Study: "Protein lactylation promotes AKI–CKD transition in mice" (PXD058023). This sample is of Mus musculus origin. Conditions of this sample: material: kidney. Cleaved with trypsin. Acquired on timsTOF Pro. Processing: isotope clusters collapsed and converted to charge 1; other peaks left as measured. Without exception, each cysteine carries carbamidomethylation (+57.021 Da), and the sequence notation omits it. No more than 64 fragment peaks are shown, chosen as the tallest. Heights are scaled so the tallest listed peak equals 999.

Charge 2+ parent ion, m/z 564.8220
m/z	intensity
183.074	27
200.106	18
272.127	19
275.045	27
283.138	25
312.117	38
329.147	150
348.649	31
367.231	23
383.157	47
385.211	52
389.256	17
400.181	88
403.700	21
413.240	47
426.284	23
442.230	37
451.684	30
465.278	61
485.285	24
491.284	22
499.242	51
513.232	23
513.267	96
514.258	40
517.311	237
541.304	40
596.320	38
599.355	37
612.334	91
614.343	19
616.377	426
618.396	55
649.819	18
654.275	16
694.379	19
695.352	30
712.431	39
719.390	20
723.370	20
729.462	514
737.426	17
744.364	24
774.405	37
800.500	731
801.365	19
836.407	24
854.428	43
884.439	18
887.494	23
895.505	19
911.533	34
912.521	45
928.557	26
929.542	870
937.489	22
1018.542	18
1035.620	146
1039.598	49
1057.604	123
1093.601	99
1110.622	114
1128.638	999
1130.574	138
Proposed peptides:
* AQEAIK(lac)LQR	fair, 70%
* AQELALLQSR	speculative, 5%
* none of these	speculative, 25%
Observed mass: 1127.629 Da
Peak annotations, taking the likeliest candidate: 183.07 = b(2)-NH3+, 200.11 = b(2)+, 312.12 = b(3)-NH3+, 329.15 = b(3)+, 383.16 = b(4)-NH3+, 400.18 = b(4)+, 442.23 = QEAI internal, 465.28 = y(7)++, 513.27 = b(5)+, 599.36 = y(4)-NH3+, 616.38 = y(4)+, 712.43 = y(5)-NH3+, 729.46 = y(5)+, 800.50 = y(6)+, 911.53 = y(7)-H2O+, 912.52 = y(7)-NH3+, 929.54 = y(7)+, 937.49 = b(8)-NH3+, 1039.60 = y(8)-H2O+, 1057.60 = y(8)+, 1128.64 = prec+